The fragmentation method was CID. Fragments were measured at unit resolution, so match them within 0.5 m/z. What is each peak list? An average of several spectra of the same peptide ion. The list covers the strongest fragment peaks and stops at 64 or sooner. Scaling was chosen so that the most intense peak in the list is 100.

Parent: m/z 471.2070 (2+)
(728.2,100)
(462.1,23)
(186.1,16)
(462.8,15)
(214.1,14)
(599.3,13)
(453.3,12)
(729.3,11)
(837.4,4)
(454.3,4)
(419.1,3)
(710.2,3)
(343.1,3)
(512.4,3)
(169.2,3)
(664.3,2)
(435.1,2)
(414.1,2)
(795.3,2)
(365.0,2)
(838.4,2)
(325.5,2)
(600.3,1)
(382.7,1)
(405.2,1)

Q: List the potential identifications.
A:
1. NVESM(+15.99)M(+15.99)AK: 0.99

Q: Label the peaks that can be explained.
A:
512.4  y4
599.3  y5
728.2  y6
414.1  y7^2
214.1  b2
343.1  b3
795.3  b7
710.2  y6-H2O
186.1  a2
462.1  precursor-H2O^2
600.3  y5 13C
729.3  y6 13C

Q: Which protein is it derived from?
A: Phosphoglycerate kinase (pgk1, O60101), residues 262 to 269.

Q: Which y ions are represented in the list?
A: y4, y5, y6 and y7.